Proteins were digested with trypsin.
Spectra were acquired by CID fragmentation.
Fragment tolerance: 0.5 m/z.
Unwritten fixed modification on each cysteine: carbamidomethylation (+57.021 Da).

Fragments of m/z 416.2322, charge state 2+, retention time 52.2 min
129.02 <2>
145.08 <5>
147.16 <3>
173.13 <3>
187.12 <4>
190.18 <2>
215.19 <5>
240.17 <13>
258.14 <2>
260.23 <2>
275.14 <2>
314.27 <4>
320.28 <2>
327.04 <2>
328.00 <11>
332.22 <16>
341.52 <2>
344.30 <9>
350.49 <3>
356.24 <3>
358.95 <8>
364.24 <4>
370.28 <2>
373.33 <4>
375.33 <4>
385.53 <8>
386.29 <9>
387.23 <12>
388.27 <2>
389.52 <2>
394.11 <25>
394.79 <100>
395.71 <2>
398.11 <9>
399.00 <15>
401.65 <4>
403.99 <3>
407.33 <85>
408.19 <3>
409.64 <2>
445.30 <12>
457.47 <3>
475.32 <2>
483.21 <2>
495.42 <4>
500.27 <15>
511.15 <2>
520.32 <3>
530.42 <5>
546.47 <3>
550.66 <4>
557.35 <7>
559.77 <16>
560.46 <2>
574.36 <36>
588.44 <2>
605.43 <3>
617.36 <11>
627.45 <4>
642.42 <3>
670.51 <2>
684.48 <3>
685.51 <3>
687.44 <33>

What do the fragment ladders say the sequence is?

For the precursor at m/z 416.2322 in charge state 2+, the neutral mass is 830.450 Da.

y ladder (C-terminus first), start = water + proton (19.018):
y1 147.16: +128.14 = K/Q
y2 275.14: +127.98 = K/Q
y3 332.22: +57.08 = G
y4 445.30: +113.08 = L/I
y5 574.36: +129.06 = E
y6 687.44: +113.08 = L/I
Last y ion to whole peptide (MH+): 144.02 = a gap (could be G + S, in either order)

b series, N-terminal end first, starting from the mass of a proton (1.007):
b 145.08: +144.07 = a gap (could be G + S, in either order)
b 387.23: +242.15 = a gap (could be E + L/I, or K/Q + N, in either order)
b 500.27: +113.04 = L/I
b 685.51: +185.24 = a gap (could be A + N, or G + K/Q, in either order)
Last b ion to whole peptide (MH+, less water): 127.94 = K/Q

These singly charged ions give only part of the sequence: [gap 144.07]LELG(K/Q)(K/Q). Leu and Ile weigh the same, so both are written L.

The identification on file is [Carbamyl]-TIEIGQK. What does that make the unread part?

144.07 Da is [Carbamyl]-T, whose residues add up to 144.053.
The whole peptide comes to 830.450 Da, against 830.450 measured.

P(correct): 90%
Peaks accounted for: {"145.08": "b1", "147.16": "y1", "240.17": "b2-H2O", "275.14": "y2", "332.22": "y3", "344.30": "y6^2", "387.23": "b3", "388.27": "b3 iso1", "407.33": "prec-H2O^2", "445.30": "y4", "500.27": "b4", "574.36": "y5", "685.51": "b6", "687.44": "y6"}